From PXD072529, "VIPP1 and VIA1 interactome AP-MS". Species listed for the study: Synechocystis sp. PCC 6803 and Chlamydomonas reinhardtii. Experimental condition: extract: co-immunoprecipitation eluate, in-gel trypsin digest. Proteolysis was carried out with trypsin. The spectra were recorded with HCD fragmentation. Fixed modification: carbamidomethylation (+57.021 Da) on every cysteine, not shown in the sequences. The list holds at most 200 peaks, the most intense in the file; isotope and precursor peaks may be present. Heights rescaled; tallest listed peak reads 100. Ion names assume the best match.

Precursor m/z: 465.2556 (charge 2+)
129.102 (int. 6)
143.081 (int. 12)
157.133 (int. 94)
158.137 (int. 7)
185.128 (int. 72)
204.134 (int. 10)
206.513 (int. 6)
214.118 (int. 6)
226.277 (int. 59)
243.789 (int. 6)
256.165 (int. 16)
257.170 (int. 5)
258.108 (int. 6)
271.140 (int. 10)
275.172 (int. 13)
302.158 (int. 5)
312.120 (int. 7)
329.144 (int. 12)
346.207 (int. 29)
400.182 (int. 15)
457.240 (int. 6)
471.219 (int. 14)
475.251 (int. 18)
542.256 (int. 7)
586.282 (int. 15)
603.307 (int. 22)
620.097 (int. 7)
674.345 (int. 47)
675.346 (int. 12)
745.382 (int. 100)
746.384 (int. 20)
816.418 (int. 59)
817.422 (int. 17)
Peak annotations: 204.134 -> y2 +GK, 275.172 -> y3 +A, 346.207 -> y4 +A, 475.251 -> y5 +E, 603.307 -> y6 +Q, 302.158 -> y6++, 674.345 -> y7 +A, 745.382 -> y8 +A, 816.418 -> y9 +A, 185.128 -> b2 +LA, 256.165 -> b3 +A, 129.102 -> y1-H2O, 457.240 -> y5-H2O, 586.282 -> y6-NH3, 157.133 -> a2, 143.081 -> internal AA, 214.118 -> internal AAA, 258.108 -> internal QE, 271.140 -> internal AAQ, 329.144 -> internal AQE, 400.182 -> internal AAQE, 158.137 -> a2 isotope, 257.170 -> b3 isotope, 675.346 -> y7 isotope, 746.384 -> y8 isotope, 817.422 -> y9 isotope
Hits:
- LAAAQEAAGK: 99%
Modifications: none
Elemental formula: C39H68N12O14
Precursor error: -1.2 ppm
Matched intensity: 86%
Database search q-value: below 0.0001